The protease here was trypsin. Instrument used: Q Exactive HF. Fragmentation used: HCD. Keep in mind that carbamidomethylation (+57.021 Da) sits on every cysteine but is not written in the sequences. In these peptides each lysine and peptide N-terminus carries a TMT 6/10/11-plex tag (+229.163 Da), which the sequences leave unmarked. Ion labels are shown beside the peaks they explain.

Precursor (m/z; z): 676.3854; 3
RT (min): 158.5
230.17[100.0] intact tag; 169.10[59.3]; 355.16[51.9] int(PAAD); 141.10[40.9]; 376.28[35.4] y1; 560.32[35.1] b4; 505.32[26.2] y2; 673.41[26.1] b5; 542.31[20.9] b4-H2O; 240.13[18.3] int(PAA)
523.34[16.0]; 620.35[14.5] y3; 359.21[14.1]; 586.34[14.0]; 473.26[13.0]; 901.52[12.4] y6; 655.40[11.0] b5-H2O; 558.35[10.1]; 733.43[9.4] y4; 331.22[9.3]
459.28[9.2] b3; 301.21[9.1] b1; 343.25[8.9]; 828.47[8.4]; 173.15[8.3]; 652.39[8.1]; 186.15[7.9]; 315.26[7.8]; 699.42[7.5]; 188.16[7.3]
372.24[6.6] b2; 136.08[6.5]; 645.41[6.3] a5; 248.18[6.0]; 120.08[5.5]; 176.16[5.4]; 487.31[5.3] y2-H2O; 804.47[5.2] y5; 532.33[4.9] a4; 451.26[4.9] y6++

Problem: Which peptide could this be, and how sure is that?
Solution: AASTIPAADVPALDEK (confidence 99%)

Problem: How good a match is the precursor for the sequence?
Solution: Calculation gives m/z 676.3857, hence an error of -0.4 ppm.

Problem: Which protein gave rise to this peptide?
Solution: Malate dehydrogenase (EHUX00137_LOCUS3154, A0A6T0FVV8), residues 202 to 217.

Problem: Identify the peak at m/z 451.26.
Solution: Peak m/z 451.26 -> y6++: the last 6 residues (PALDEK), charge 2+.

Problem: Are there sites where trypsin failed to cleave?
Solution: The peptide contains none.